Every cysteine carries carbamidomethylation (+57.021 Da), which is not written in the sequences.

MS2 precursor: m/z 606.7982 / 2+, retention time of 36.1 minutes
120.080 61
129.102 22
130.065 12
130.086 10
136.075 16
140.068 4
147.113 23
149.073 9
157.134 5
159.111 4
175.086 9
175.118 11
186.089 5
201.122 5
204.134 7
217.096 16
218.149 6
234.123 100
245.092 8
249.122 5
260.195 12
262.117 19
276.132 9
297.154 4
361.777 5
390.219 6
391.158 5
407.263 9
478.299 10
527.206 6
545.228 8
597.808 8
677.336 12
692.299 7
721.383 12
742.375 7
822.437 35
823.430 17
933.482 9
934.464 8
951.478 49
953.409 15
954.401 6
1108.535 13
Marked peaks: 147.113 y1 | 260.195 y2 | 407.263 y3 | 478.299 y4 | 721.383 y6 | 822.437 y7 | 951.478 y8 | 262.117 b2 | 391.158 b3 | 953.409 b8 | 129.102 y1-H2O | 130.086 y1-NH3 | 245.092 b2-NH3 | 234.123 a2 | 120.080 imm(F)
Interpretation: NFETDQAFIK
Estimated probability: 99%
Formula: C55H81N13O18
Calculated monoisotopic mass: 1211.5823 Da
Error: -0.3 ppm
Cleavages seen: 7 of 9
Source protein: TBC1 domain family member 15 (tbc-14, A0A164D380)
Position in protein: 464-473

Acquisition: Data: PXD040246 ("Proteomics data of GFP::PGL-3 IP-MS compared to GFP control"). Organism(s): Caenorhabditis elegans. Sample details: material: embryos; treatment: heat stress (26 °C); extract: GFP-Trap immunoprecipitation. Digestion: trypsin. Spectra were recorded on Orbitrap Exploris 480 using HCD fragmentation.